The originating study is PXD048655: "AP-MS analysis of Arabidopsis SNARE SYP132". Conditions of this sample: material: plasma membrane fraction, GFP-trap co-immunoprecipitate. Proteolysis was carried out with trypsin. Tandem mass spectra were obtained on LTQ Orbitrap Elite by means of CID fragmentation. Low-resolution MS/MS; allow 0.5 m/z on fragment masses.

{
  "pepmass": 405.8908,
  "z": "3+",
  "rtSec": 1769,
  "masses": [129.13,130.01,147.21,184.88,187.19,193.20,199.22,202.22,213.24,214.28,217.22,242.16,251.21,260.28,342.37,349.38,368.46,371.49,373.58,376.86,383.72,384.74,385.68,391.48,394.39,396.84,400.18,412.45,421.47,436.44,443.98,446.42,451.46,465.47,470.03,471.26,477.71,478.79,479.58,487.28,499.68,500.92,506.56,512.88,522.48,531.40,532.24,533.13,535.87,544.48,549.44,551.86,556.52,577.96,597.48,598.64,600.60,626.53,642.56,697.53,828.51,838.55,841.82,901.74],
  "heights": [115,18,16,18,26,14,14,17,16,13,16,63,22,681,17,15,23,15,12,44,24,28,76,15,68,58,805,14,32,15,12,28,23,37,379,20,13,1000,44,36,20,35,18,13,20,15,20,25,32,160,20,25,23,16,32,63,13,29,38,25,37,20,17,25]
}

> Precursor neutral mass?
1214.651 Da, i.e. (m/z − 1.00728) × 3.

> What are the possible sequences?
KLENLQDDLK 90%

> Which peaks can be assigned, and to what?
{"129.13": "y1-H2O", "260.28": "y2", "400.18": "p-H2O 3+", "421.47": "b7 2+", "470.03": "b8-H2O 2+", "478.79": "b8 2+", "544.48": "y9 2+"}

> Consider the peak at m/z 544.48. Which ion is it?
m/z 544.48 is due to y9 2+, that is, the last 9 residues (LENLQDDLK), charge 2+.

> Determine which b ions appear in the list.
b7 and b8.

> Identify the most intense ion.
You are looking at b8 2+ at m/z 478.79, which corresponds to the first 8 residues (KLENLQDD), charge 2+.